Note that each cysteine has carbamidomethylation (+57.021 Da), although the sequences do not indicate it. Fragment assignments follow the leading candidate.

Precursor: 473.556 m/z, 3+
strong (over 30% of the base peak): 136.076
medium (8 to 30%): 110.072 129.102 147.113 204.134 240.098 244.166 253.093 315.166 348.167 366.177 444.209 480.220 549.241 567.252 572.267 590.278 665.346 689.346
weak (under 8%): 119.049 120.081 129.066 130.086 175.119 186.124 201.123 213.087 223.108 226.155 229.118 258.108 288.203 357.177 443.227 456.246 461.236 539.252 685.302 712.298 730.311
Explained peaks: 136.076 immonium Y; 129.102 y1-H2O; 110.072 immonium H; 253.093 b2; 549.241 b5-H2O; 567.252 b5; 590.278 y5; 204.134 y2; 689.346 y6; 315.166 y3-H2O; 480.220 b4; 572.267 y5-H2O; 147.113 y1; 444.209 y4-NH3; 240.098 EQ-H2O internal; 366.177 b3; 348.167 b3-H2O; 258.108 EQ internal; 130.086 y1-NH3; 712.298 b6-H2O; 201.123 DL-CO internal; 229.118 DL internal; 461.236 y4; 186.124 y2-H2O; 443.227 y4-H2O; 730.311 b6; 357.177 VEQ internal
Best candidate: HDLNSYVEQEGK 99%
PTMs: none; Elemental formula: C60H91N17O23; Monoisotopic mass: 1417.6474 Da; Share of listed intensity explained: 83%; Backbone bonds with an ion: 9 of 11; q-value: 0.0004; Observed mass: 1417.646 Da; Order not shown by the fragments: H1-D2, Q9-E10

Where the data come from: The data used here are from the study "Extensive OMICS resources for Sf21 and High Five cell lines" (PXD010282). The study covers Spodoptera frugiperda and Trichoplusia ni. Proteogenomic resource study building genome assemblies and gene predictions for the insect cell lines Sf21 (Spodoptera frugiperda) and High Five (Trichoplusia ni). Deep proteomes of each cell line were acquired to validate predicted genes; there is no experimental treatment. Experimental condition: strain: Sf21; material: cells; extract: tryptic peptides, high pH reversed-phase prefractionated; method: MaxQuant Andromeda peak list, HCD FTMS. Digested with trypsin. Fragments with a clear isotope pattern were recalculated as singly charged ions.